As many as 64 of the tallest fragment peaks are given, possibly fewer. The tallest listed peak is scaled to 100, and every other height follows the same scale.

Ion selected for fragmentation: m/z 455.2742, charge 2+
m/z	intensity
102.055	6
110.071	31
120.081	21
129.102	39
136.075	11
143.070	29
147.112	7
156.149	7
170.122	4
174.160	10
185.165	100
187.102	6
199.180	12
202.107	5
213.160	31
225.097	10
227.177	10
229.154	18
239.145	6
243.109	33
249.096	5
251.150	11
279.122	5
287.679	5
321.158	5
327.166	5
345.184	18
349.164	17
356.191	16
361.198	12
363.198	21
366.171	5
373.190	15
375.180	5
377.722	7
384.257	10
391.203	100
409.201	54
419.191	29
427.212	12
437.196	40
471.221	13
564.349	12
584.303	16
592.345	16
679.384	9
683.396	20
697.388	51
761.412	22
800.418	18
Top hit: LVLLDLHS (confident)
Elemental formula: C42H72N10O12
Theoretical neutral mass: 908.5331 Da
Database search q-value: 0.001
Observed mass: 908.534 Da
Order taken from the database: L1-V2, H7-S8
Assignments:
- 185.17: a(2)
- 697.39: y(6)
- 243.11: y(2)
- 110.07: immonium H
- 213.16: b(2)
- 356.19: y(3)
- 584.30: y(5)
- 471.22: y(4)
- 225.10: y(2)-H2O
- 679.38: y(6)-H2O

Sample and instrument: Digestion protease: trypsin.